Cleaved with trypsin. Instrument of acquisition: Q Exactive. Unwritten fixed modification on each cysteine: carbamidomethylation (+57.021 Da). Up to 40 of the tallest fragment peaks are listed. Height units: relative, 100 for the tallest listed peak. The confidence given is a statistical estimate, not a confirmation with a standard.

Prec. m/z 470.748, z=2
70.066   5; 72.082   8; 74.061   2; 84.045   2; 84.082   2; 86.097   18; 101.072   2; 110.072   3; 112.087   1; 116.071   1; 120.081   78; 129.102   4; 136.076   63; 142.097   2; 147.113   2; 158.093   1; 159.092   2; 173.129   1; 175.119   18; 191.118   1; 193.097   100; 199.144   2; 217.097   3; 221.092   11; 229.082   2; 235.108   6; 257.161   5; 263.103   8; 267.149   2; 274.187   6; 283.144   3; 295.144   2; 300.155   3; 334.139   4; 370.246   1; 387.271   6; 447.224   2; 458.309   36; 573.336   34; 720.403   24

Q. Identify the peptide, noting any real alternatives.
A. GYFDALVR
Assignment confidence: 99%

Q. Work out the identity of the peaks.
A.
immonium V	72.082
immonium L/I	86.097
immonium R-NH3	112.087
immonium F	120.081
immonium Y	136.076
y1-NH3	158.093
y1	175.119
a2	193.097
b2	221.092
internal FD-CO	235.108
y2-NH3	257.161
internal FD	263.103
y2	274.187
internal DAL	300.155
internal FDA	334.139
y3-NH3	370.246
y3	387.271
internal FDAL	447.224
y4	458.309
y5	573.336
y6	720.403

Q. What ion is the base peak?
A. m/z 193.097 = a2; the first 2 residues (GY), charge 1+, minus CO.

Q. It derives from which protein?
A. BAR/IMD domain-containing adapter protein 2 (baiap2a, A0A8C4HL90), residues 57 to 64; the same sequence is also encoded elsewhere (other genes: 1).

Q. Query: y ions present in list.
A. y1, y2, y3, y4, y5 and y6.